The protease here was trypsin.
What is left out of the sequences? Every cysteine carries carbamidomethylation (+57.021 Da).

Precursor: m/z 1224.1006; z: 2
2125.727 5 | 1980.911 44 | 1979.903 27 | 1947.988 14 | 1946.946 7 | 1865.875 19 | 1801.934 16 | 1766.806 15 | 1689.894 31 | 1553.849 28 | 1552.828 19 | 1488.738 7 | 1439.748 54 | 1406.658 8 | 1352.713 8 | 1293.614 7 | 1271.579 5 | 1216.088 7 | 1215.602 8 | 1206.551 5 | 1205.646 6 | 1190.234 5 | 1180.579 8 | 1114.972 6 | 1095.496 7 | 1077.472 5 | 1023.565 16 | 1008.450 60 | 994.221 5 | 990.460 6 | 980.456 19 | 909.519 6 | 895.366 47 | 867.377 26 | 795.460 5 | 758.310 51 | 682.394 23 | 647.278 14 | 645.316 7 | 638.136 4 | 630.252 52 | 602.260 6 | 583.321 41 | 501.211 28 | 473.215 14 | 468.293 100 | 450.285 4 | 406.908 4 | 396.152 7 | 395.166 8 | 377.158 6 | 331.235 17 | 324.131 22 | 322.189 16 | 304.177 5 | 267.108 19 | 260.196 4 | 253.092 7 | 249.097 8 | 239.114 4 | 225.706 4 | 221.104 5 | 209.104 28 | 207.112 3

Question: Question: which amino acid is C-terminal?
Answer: Lysine, K.

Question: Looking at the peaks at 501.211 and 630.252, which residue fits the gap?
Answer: The match is glutamate (E): gap 129.041, residue mass 129.043.

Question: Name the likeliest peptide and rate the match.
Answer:
1) AYEHEQHISESINNIVDHAIK (0.99)

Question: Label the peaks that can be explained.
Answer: y4 (468.293), b8 (1008.450), y13 (1439.748), b5 (630.252), b6 (758.310), b7 (895.366), b17+i (1980.911), y5 (583.321), y15 (1689.894), int HA (209.104), b4 (501.211), b17 (1979.903), a7 (867.377), y6 (682.394), int DHA (324.131), int EH (267.108), y14 (1552.828), a8 (980.456), y3 (331.235), y9 (1023.565), int HAI (322.189), a4 (473.215), b11-18(2+) (647.278), y12 (1352.713), int EH-18 (249.097), int HEQ (395.166), b12-18 (1406.658), p-17(2+) (1215.602), b9 (1095.496), int EHE (396.152), int DH (253.092), a5 (602.260), y11-18 (1205.646), int HEQ-18 (377.158), y8 (909.519), b17(2+) (990.460), b9-18 (1077.472), y7 (795.460), int EH-28 (239.114), y4-18 (450.285), y2 (260.196), a2 (207.112)

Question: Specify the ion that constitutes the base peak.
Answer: What appears at m/z 468.293 is y4, namely the last 4 residues (HAIK), charge 1+.

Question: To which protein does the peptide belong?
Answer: Bacterial non-heme ferritin (ftnA, P52093, Helicobacter pylori), residues 90 to 110.

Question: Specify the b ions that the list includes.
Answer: b4, b5, b6, b7, b8, b9 and b17.